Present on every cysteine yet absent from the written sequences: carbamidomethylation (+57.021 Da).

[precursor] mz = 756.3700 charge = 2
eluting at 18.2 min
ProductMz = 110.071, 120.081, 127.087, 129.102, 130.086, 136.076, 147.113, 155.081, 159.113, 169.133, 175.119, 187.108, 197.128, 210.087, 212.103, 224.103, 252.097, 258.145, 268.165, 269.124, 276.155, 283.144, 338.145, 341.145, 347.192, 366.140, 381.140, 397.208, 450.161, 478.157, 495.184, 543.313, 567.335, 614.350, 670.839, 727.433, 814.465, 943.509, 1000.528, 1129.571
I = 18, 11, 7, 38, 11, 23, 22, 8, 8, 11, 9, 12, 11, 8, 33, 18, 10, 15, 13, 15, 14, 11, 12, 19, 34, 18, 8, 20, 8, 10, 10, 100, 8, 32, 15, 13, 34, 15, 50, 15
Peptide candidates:
* NGPNEGESLAPVAEK (near certain)
Modifications: none
Molecular formula: C63H102N18O25
Theoretical neutral mass: 1510.7264 Da
Precursor error: -0.6 ppm
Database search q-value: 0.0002
Protein's organism: Roseburia intestinalis
Assigned peaks:
* 127.087 = internal GP-28
* 129.102 = y1-18
* 130.086 = y1-17
* 147.113 = y1
* 155.081 = internal GP
* 169.133 = internal PV-28
* 197.128 = internal PV
* 212.103 = internal PN
* 252.097 = b3-17
* 258.145 = y2-18
* 268.165 = internal APV
* 269.124 = b3
* 276.155 = y2
* 341.145 = internal PNE
* 347.192 = y3
* 366.140 = b4-17
* 397.208 = internal PVAE
* 495.184 = b5-17
* 543.313 = y5
* 614.350 = y6
* 670.839 = y13^2+
* 727.433 = y7
* 814.465 = y8
* 943.509 = y9
* 1000.528 = y10
* 1129.571 = y11

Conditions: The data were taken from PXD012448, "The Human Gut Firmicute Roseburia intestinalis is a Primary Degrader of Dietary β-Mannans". Source organism: Roseburia intestinalis L1-82. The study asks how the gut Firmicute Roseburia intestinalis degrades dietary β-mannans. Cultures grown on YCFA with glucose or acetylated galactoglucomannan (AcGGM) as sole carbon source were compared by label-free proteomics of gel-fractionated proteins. Experimental condition: strain: L1-82; genome: PRJNA30005; medium: YCFA with 0.5% acetylated galactoglucomannan; time: mid-exponential phase. Digestion enzyme: trypsin. Precursors were fragmented using HCD; instrument: Q Exactive.